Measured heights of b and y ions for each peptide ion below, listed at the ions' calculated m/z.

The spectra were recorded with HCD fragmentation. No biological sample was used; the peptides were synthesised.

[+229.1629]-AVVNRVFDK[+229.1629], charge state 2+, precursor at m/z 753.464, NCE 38
- 301.207 (270) = b1
- 376.276 (1000) = y1
- 400.276 (260) = b2
- 491.303 (70) = y2
- 499.344 (150) = b3
- 508.316 (20) = b7++
- 565.830 (390) = b8++
- 613.387 (60) = b4
- 638.371 (110) = y3
- 737.440 (90) = y4
- 769.488 (80) = b5
- 868.557 (30) = b6
- 1015.625 (30) = b7
- 1106.652 (50) = y7
- 1130.652 (660) = b8
- 1205.720 (30) = y8

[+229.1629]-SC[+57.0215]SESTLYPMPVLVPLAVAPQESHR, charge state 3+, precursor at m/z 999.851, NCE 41
- 175.119 (220) = y1
- 312.178 (50) = y2
- 317.202 (30) = b1
- 377.186 (20) = y6++
- 399.210 (120) = y3
- 477.233 (80) = b2
- 528.253 (30) = y4
- 564.265 (70) = b3
- 656.311 (20) = y5
- 693.307 (280) = b4
- 753.364 (300) = y6
- 780.340 (180) = b5
- 824.401 (210) = y7
- 881.387 (710) = b6
- 923.469 (150) = y8
- 994.471 (1000) = b7
- 1107.591 (70) = y10
- 1157.535 (550) = b8
- 1204.643 (930) = y11
- 1303.712 (90) = y12
- 1385.628 (100) = b10
- 1416.796 (60) = y13
- 1612.917 (70) = y15

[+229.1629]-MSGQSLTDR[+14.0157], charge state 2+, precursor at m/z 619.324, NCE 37
- 189.135 (1000) = y1
- 304.162 (40) = y2
- 361.211 (150) = b1
- 405.209 (20) = y3
- 448.243 (90) = b2
- 505.264 (70) = b3
- 518.293 (30) = y4
- 605.325 (80) = y5
- 633.323 (170) = b4
- 720.355 (220) = b5
- 733.384 (20) = y6
- 790.405 (60) = y7
- 833.439 (100) = b6
- 877.437 (200) = y8
- 934.487 (50) = b7
- 1049.513 (220) = b8

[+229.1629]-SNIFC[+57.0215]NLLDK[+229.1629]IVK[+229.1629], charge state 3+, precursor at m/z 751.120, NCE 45
- 317.202 (360) = b1
- 376.276 (680) = y1
- 431.245 (1000) = b2
- 473.347 (360) = y4++
- 475.344 (500) = y2
- 530.860 (20) = y5++
- 544.329 (750) = b3
- 587.402 (50) = y6++
- 588.428 (260) = y3
- 643.944 (20) = y7++
- 691.398 (440) = b4
- 700.966 (20) = y8++
- 780.981 (20) = y9++
- 832.466 (70) = b10++
- 851.428 (250) = b5
- 854.515 (30) = y10++
- 889.008 (20) = b11++
- 945.686 (120) = y4
- 965.471 (470) = b6
- 1060.713 (90) = y5
- 1078.555 (190) = b7
- 1173.797 (60) = y6
- 1191.639 (70) = b8
- 1286.881 (20) = y7
- 1306.666 (220) = b9
- 1560.955 (10) = y9

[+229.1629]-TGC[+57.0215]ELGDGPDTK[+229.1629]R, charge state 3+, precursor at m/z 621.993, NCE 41
- 175.119 (320) = y1
- 266.692 (30) = y2++
- 317.216 (340) = y3++
- 331.218 (80) = b1
- 374.729 (20) = y4++
- 388.239 (70) = b2
- 423.256 (30) = y5++
- 451.766 (1000) = y6++
- 532.377 (10) = y2
- 537.791 (20) = y8++
- 548.270 (130) = b3
- 594.333 (50) = y9++
- 633.424 (70) = y3
- 658.854 (10) = y10++
- 677.313 (280) = b4
- 767.380 (50) = y12++
- 790.397 (70) = b5
- 847.418 (70) = b6
- 902.526 (110) = y6
- 962.445 (340) = b7
- 1019.467 (30) = b8
- 1074.574 (50) = y8
- 1187.658 (10) = y9
- 1231.546 (40) = b10

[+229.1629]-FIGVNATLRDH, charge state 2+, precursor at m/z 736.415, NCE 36
- 156.077 (509) = y1
- 271.104 (189) = y2
- 377.239 (812) = b1
- 427.205 (38) = y3
- 490.323 (302) = b2
- 540.289 (38) = y4
- 547.344 (189) = b3
- 601.366 (302) = b9++
- 641.337 (38) = y5
- 646.413 (208) = b4
- 658.880 (1000) = b10++
- 712.374 (57) = y6
- 760.456 (189) = b5
- 826.417 (113) = y7
- 831.493 (170) = b6
- 925.485 (57) = y8
- 932.540 (151) = b7
- 982.506 (321) = y9
- 1045.624 (57) = b8
- 1095.591 (245) = y10

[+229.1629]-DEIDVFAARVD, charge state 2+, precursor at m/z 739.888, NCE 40
- 233.113 (60) = y2
- 345.197 (340) = b1
- 389.214 (90) = y3
- 460.251 (50) = y4
- 474.240 (330) = b2
- 587.324 (110) = b3
- 623.835 (270) = b9++
- 678.357 (60) = y6
- 702.351 (1000) = b4
- 777.425 (550) = y7
- 801.419 (590) = b5
- 892.452 (90) = y8
- 948.488 (230) = b6
- 1005.536 (100) = y9
- 1019.525 (110) = b7
- 1090.562 (70) = b8
- 1134.579 (140) = y10

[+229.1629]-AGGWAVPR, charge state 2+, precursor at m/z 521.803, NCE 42
- 175.119 (520) = y1
- 272.172 (680) = y2
- 301.207 (200) = b1
- 314.682 (20) = y5++
- 358.229 (80) = b2
- 371.240 (80) = y3
- 415.250 (260) = b3
- 442.277 (80) = y4
- 601.330 (740) = b4
- 628.357 (30) = y5
- 672.367 (1000) = b5
- 685.378 (40) = y6
- 742.399 (150) = y7
- 771.435 (180) = b6

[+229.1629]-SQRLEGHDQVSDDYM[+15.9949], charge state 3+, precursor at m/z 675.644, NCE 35
- 166.053 (580) = y1
- 317.202 (10) = b1
- 329.117 (160) = y2
- 422.248 (40) = b5++
- 445.261 (10) = b2
- 450.759 (30) = b6++
- 519.288 (100) = b7++
- 576.802 (820) = b8++
- 640.831 (650) = b9++
- 690.365 (220) = b10++
- 733.881 (70) = b11++
- 791.395 (270) = b12++
- 843.489 (50) = b5
- 848.908 (1000) = b13++
- 900.510 (20) = b6
- 930.440 (100) = b14++
- 1152.596 (30) = b8